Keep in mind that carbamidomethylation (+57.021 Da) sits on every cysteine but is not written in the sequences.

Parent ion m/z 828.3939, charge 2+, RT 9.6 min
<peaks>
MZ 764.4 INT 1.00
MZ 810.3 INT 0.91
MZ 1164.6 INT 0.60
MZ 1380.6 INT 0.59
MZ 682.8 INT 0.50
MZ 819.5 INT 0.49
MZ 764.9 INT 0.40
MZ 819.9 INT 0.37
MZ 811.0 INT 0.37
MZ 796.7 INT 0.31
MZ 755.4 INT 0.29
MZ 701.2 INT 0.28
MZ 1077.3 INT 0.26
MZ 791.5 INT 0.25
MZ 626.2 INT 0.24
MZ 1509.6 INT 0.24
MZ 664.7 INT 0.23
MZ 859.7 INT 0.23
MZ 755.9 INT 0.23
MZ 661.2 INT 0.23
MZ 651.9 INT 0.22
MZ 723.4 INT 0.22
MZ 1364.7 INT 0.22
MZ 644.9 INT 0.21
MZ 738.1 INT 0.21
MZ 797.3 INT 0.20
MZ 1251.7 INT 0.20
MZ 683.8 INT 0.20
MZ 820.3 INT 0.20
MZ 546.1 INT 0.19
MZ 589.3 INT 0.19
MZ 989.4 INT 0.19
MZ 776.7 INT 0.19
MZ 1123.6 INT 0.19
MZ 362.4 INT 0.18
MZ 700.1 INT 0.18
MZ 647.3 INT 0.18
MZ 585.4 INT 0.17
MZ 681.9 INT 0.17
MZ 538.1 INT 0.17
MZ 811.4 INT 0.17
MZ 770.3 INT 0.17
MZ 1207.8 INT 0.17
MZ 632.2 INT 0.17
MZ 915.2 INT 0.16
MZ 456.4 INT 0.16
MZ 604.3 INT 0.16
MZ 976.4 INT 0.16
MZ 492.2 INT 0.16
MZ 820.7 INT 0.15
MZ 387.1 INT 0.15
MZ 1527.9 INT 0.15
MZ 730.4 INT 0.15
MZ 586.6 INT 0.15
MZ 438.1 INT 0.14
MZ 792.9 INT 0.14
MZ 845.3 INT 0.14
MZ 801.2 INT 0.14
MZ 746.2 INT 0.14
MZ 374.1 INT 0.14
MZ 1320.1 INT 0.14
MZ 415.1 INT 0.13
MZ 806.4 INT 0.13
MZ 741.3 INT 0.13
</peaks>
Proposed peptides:
1. KYAESTANRTEEEK (99%)
Mods: none
Chemical formula: C68H110N20O28
Theoretical neutral mass: 1654.7798 Da
Share of listed intensity explained: 32%
Backbone bonds with an ion: 8 of 13
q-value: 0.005
Protein: Pyruvate phosphate dikinase AMP/ATP-binding domain-containing protein (AB1Y20_016563, A0AB34IA73)
Location: 668-681
Neutral mass: 1654.773 Da
Fragment ions:
492.2	b(4)
682.8	y(12)^2
723.4	a(7)
755.4	b(13)^2 or y(13)-18^2
764.4	y(13)^2
791.5	y(6)
819.5	precursor-18^2
976.4	y(8)
1164.6	y(10)
1251.7	b(11)
1364.7	y(12)
1380.6	b(12)
1509.6	b(13)

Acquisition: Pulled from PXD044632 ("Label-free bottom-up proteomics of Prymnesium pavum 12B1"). Material from Prymnesium parvum was analysed. The sample: strain: 12B1; material: lyophilized cell pellet; extract: tryptic peptides (urea/SDS lysate). The protein sample was treated with trypsin for digestion. MS instrument: Orbitrap Fusion | fragmentation: CID. Fragment m/z values are accurate only to about 0.5.